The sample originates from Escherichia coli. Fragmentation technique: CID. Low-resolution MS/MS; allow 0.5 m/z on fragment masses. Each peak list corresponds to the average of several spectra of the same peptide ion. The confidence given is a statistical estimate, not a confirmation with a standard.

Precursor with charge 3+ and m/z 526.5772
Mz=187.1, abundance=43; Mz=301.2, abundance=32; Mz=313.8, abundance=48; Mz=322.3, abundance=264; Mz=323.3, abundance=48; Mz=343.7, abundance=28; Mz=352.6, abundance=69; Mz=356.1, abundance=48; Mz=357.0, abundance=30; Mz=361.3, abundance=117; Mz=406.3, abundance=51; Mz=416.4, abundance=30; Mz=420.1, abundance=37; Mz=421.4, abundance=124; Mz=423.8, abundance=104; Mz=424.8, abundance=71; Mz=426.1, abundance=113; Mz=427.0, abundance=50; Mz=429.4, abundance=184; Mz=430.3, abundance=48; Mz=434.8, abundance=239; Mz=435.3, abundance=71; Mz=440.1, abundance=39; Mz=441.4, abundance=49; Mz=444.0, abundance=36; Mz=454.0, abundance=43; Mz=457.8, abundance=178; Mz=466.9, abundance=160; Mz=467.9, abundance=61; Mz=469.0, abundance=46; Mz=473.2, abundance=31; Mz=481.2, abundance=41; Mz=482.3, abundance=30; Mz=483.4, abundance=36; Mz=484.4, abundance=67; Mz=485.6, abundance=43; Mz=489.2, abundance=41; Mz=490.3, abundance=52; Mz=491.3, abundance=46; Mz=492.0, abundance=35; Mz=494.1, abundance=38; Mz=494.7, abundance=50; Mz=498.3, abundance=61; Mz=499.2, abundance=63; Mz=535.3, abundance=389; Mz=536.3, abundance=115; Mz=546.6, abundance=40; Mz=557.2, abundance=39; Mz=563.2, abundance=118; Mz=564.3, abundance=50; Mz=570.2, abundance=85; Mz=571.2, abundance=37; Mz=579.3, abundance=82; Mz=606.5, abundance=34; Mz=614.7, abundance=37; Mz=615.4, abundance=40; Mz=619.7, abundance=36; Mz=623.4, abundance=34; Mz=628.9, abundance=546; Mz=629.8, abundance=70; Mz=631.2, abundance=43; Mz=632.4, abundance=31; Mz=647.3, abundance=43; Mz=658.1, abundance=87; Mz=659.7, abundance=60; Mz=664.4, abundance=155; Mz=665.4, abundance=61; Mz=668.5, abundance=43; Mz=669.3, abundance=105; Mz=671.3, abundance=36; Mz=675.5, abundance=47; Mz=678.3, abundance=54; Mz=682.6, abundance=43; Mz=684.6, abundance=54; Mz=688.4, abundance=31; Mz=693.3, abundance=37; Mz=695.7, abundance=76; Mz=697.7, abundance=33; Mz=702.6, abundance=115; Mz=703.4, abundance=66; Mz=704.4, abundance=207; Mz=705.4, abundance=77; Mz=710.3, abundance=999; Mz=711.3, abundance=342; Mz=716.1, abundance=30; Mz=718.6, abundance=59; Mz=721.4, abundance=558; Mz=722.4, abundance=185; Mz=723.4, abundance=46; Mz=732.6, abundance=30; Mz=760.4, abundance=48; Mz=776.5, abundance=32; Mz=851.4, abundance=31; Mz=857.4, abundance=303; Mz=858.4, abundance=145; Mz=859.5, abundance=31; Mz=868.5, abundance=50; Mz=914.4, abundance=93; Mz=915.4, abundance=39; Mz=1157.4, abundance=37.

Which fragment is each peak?
* 322.3 = y2
* 361.3 = y6++
* 421.4 = y3
* 429.4 = b6++
* 434.8 = y7++
* 457.8 = b7++
* 535.3 = y4
* 536.3 = y4 iso1
* 563.2 = b4
* 564.3 = b4 iso1
* 570.2 = b9-H2O++
* 579.3 = b9++
* 628.9 = b10++
* 664.4 = y5
* 665.4 = y5 iso1
* 702.6 = b11++
* 704.4 = y6-NH3
* 705.4 = y6-NH3 iso1
* 710.3 = b5
* 711.3 = b5 iso1
* 721.4 = y6
* 722.4 = y6 iso1
* 857.4 = b6
* 858.4 = b6 iso1
* 868.5 = y7
* 914.4 = b7
* 915.4 = b7 iso1

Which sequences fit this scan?
1. HFYDFFGENVFR, very strong, 99%

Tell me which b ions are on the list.
b4, b5, b6, b7, b9, b10 and b11.